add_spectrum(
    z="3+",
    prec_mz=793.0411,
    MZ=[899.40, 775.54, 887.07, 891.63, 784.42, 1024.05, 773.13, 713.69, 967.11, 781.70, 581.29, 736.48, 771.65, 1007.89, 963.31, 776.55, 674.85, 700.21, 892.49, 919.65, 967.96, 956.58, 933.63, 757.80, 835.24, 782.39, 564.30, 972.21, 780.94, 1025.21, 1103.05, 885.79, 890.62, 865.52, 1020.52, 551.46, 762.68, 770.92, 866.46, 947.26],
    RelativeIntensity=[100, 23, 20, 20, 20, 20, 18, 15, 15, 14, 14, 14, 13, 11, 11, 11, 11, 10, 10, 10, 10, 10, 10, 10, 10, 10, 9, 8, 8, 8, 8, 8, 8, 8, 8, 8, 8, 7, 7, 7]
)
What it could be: no reliable match
Observed mass: 2376.101 Da

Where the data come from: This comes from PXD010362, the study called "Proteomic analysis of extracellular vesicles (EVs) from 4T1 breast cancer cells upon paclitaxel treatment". The biological material was derived from Mus musculus. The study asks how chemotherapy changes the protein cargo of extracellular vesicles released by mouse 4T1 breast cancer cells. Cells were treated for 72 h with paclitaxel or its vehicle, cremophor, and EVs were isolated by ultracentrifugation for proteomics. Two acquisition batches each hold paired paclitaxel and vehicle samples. Experimental condition: strain: 4T1; material: extracellular vesicles; treatment: paclitaxel; time: 72 h; medium: EV-depleted medium with 5% FBS. These spectra were measured on LTQ Orbitrap Elite. Fragment m/z values are accurate only to about 0.5.